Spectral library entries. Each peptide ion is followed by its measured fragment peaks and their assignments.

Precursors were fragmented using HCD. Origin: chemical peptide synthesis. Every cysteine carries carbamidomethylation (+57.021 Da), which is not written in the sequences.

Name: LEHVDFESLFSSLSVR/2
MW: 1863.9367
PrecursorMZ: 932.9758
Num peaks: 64
110.0713 7 H immonium
138.0659 1
175.1190 7 y1
209.1395 3 int. HV-CO
215.1386 2 a2
237.1342 8 int. HV
243.1334 1 b2
267.1088 2 int. EH
274.1870 3 y2
295.1036 2
352.1617 3 int. HVD
361.2189 10 y3
362.1819 4 b3-H2O
366.1762 1 int. EHV
380.1923 55 b3
394.1723 5
451.2659 8 a4
474.3035 4 y4
479.2610 38 b4
499.2305 1 int. HVDF
561.3353 10 y5
576.2789 1 b5-H2O
594.2876 24 b5
628.2742 3
648.3672 18 y6
713.3662 3 a6
741.3555 16 b6
795.4345 24 y7
802.9050 2 y14-H2O^2
811.9116 100 y14^2
842.4074 2 a7
842.5098 2
867.4273 3 y15-H2O^2
868.9689 1
870.3988 19 b7
876.4356 7 y15^2
876.9349 9 y15^2 isotope
881.4214 3
890.9598 2
908.5168 9 y8
914.9607 5
915.4607 12
923.9709 21 prec-H2O^2
924.4716 28 prec-H2O^2 isotope
939.4236 3 b8-H2O
955.5923 2
957.4315 6 b8
995.5513 28 y9
1042.5197 1 a9
1052.5023 6 b9-H2O
1070.5161 8 b9
1124.5923 20 y10
1125.7014 1
1217.5835 8 b10
1271.6616 20 y11
1304.6140 3 b11
1375.8003 2
1386.6895 49 y12
1392.6416 1
1485.7587 22 y13
1504.7441 2 b13
1622.8102 1 y14
1672.8252 1 b15-H2O
1690.8268 1 b15
Est. probability: 99%

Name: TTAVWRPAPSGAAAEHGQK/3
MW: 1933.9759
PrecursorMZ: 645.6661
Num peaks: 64
110.0714 74 H immonium
112.0755 26
120.0807 18
128.1067 10
129.1023 66 y1-H2O
130.0863 100 y1-NH3
131.0812 20
136.0758 19
140.0704 21
143.1176 14
147.1130 32 y1
157.0968 42
159.0762 20
159.0916 13 W immonium
173.0919 11 int. TA
175.1057 58 a2
180.1017 14
185.0920 87 b2-H2O
195.0864 11 int. HG
203.1027 40 b2
211.1076 20
213.1237 14
240.1344 13
251.1509 12
256.1292 61 b3-H2O
258.1448 13 y2-NH3
274.1404 11 b3
275.1706 12 y2
290.1453 10
326.1629 19 y6-H2O^2
332.1921 50 y3
469.2524 44 y4
488.7279 12
489.2274 23
513.2917 17 int. AVWR
598.3003 16 y5
615.3076 11
616.3022 11
669.3306 18 y6
681.3842 12
688.8547 14 y14^2
694.8432 10
730.3672 11
740.3646 23 y7
773.3879 11 y15-NH3^2
781.8948 44 y15^2
794.4051 13
802.8954 11
831.4302 30 y16^2
858.4344 27 y17-NH3^2
866.9471 73 y17^2
868.4332 13 y9
879.3956 11
883.4805 14 b8
905.4257 17
917.4645 11 y18^2
955.4599 16 y10
976.4438 53
993.4962 13
1052.5079 11 y11
1094.5403 18
1220.6018 18 y13
1236.6490 13
1264.6505 30
Est. probability: 99%

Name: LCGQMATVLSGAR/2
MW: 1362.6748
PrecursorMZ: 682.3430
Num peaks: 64
131.1176 18
157.1332 2
175.1187 5 y1
183.1122 1
186.0867 2 int. GQ
218.0585 1 int. CG
240.1333 6
243.1330 2
246.1262 15 a2
257.0945 12
274.1210 56 b2
303.1767 9 y3
317.1262 2 int. GQM
331.1424 9 b3
346.1169 12 int. CGQ
348.1689 8
390.2083 23 y4
431.2058 3 a4
442.1743 2 b4-NH3
459.2004 21 b4
477.1572 6 int. CGQM
503.2920 27 y5
508.2708 2 y10-H2O^2
514.2426 8
517.2766 2 y10^2
531.1686 2
545.2191 2
548.1942 4
562.2452 3 a5
573.2134 3 b5-NH3
590.2407 12 b5
602.3602 15 y6
608.2853 2
616.2582 2
616.7946 5 y12-H2O^2
617.2896 7 y12-NH3^2
625.8004 30 y12^2
630.7926 2
633.2817 1 a6
644.2505 4 b6-NH3
661.2764 8 b6
664.8250 11
673.3392 14 prec-H2O^2
676.3333 1
703.4075 39 y7
730.3019 2
744.3104 3 b7-H2O
748.3106 1
762.3203 3 b7
774.4442 64 y8
826.3585 2
843.3849 4 b8-H2O
844.3779 3
861.3906 5 b8
864.4465 1
905.4844 60 y9
919.3876 1
956.4660 2 b9-H2O
974.4748 2 b9
990.4257 2
1033.5431 12 y10
1073.5414 6 y11-NH3
1090.5640 100 y11
1250.5988 4 y12
Est. probability: 99%